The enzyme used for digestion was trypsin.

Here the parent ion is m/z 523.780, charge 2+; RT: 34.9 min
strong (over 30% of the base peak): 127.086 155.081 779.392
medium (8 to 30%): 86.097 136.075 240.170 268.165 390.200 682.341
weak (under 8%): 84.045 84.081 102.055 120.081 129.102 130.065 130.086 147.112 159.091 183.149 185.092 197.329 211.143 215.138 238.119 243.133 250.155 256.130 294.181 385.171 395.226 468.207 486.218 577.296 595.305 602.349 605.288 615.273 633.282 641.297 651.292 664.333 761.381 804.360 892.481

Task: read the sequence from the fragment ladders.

The precursor's neutral mass is 1045.545 Da, given m/z 523.780 and charge 2+.

Take water plus a proton (19.018) as the start and read the y series from the C-terminus:
y1 147.112: +128.094 = K
y2 294.181: +147.069 = F
y3 395.226: +101.045 = T
y5 595.305: +200.079 = possibly A + E (order not shown)
y6 682.341: +87.036 = S
y7 779.392: +97.051 = P
y8 892.481: +113.089 = L/I
Delta (MH+ - last y): 154.07 = possibly G + P (order not shown)

b series, N-terminal end first, starting from the mass of a proton (1.007):
b2 155.081: +154.074 = possibly G + P (order not shown)
b3 268.165: +113.084 = L/I

What the steps support is <154.074>LPS<200.079>TFK; they leave the rest open. Read L as L or I.

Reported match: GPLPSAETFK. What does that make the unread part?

154.074 = GP (calculated 154.074)
200.079 = AE (calculated 200.080)
The peptide's calculated mass is 1045.544 Da.

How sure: 99%
Peak annotations:
84.045,E-H2O immonium
84.081,K-NH3 immonium
86.097,L/I immonium
102.055,E immonium
120.081,F immonium
127.086,a2
129.102,y1-H2O
130.086,y1-NH3
147.112,y1
155.081,b2
183.149,internal PL-CO
185.092,internal PS
211.143,internal PL
238.119,internal PSA-H2O
240.170,a3
250.155,b3-H2O
256.130,internal PSA
268.165,b3
294.181,y2
385.171,internal PSAE
390.200,y7(2+)
395.226,y3
486.218,internal PSAET
577.296,y5-H2O
595.305,y5
633.282,internal PSAETF
664.333,y6-H2O
682.341,y6
761.381,y7-H2O
779.392,y7
892.481,y8